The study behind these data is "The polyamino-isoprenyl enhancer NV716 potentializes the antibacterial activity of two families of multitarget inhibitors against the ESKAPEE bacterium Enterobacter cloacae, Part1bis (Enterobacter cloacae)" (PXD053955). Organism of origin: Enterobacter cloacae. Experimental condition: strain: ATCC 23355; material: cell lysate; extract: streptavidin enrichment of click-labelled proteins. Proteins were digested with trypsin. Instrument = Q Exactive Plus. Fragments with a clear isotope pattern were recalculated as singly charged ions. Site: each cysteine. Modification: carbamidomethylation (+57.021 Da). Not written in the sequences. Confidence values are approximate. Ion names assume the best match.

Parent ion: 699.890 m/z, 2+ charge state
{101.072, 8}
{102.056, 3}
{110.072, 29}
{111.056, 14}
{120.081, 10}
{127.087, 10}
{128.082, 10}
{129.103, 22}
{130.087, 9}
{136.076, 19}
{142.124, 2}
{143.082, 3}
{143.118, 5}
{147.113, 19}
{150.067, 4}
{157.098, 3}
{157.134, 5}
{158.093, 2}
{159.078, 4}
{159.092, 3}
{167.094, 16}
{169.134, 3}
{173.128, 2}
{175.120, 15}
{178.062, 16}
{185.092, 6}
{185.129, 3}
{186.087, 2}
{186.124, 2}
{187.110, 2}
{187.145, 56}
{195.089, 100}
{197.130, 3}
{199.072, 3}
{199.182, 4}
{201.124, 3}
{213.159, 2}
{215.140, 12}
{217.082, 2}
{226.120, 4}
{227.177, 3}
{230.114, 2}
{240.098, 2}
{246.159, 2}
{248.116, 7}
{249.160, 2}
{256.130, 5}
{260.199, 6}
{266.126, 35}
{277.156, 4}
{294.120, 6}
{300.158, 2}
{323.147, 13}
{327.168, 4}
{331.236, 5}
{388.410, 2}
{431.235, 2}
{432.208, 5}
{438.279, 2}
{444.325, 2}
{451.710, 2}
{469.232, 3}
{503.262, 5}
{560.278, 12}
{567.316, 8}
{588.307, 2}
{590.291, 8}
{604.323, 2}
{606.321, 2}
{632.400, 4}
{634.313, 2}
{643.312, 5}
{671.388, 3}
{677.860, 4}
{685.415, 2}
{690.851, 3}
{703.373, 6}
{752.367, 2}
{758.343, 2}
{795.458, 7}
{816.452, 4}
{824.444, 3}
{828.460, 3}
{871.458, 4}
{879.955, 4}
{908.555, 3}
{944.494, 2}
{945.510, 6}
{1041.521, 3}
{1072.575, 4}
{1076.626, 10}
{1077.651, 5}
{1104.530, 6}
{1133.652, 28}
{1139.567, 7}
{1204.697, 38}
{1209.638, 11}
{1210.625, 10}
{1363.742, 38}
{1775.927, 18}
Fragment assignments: 110.072 Imm-H, 129.103 y1-H2O, 130.087 y1-NH3, 136.076 Imm-Y, 147.113 y1, 157.134 int. AL-CO, 167.094 a2, 185.129 int. AL, 187.145 int. TL-CO, 195.089 b2, 197.130 int. TL-H2O, 215.140 int. TL, 226.120 int. AGP, 248.116 b3-H2O, 249.160 int. LY-CO, 260.199 y2, 266.126 b3, 277.156 int. LY, 323.147 b4, 331.236 y3, 444.325 y4, 469.232 b10-H2O^2, 604.323 b7, 632.400 y6, 671.388 y13^2, 795.458 y7, 908.555 y8, 1076.626 y10, 1133.652 y11, 1204.697 y12
Proposed peptide: GHAGPALYSTLAIK [confident, 99%]
Modifications: none
Monoisotopic mass: 1397.7667 Da
Cleavages seen: 11 of 13
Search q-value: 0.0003
Residues the ladder does not order: P5-A6, S9-T10